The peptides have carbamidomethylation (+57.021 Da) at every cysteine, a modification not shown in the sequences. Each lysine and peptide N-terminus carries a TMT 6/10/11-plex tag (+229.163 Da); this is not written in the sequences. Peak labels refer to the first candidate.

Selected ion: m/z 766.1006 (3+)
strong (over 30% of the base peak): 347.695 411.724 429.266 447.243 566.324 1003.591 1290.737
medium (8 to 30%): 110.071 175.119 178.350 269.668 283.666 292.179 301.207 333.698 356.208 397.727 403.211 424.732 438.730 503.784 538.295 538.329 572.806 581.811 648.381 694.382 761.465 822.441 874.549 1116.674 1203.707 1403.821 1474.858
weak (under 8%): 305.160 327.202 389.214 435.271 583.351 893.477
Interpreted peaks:
- y1 +R, 175.119
- y3 +LF, 435.271
- y5 +NV, 648.381
- y6 +L, 761.465
- y7 +L, 874.549
- y8 +E, 1003.591
- y9 +L, 1116.674
- y10 +S, 1203.707
- y11 +S, 1290.737
- y12 +L, 1403.821
- y13 +A, 1474.858
- b1 +A, 301.207
- b2 +Q, 429.266
- b3 +H, 566.324
- b3^2, 283.666
- b4 +Q, 694.382
- b4^2, 347.695
- b5 +Q, 822.441
- b5^2, 411.724
- b6 +A, 893.477
- b6^2, 447.243
- b7^2 +L, 503.784
- y2-17, 305.160
- b5-17^2, 403.211
- b6-17^2, 438.730
- b8-18^2, 538.295
- b9-18^2, 581.811
- a3, 538.329
- int(LNV), 327.202
- H immonium, 110.071
Suggested sequence: AQHQQALSSLELLNVLFR
Probability correct: 0.99
PTMs: only the fixed ones
Monoisotopic mass: 2295.2902 Da
Error: -4.5 ppm
Matched intensity: 83%
Cleavages seen: 15 of 17
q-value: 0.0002
Observed mass: 2295.280 Da
Residues whose order the peaks leave open: N14-V15, L16-F17

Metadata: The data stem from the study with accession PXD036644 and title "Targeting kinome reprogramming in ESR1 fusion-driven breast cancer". The study covers Homo sapiens and Mus musculus. The sample: material: patient-derived xenograft tumor; clinical group: ER-positive breast cancer; fraction: 04. Protease for the digest: trypsin. The fragmentation method was HCD, and the measurements were made on LTQ Orbitrap.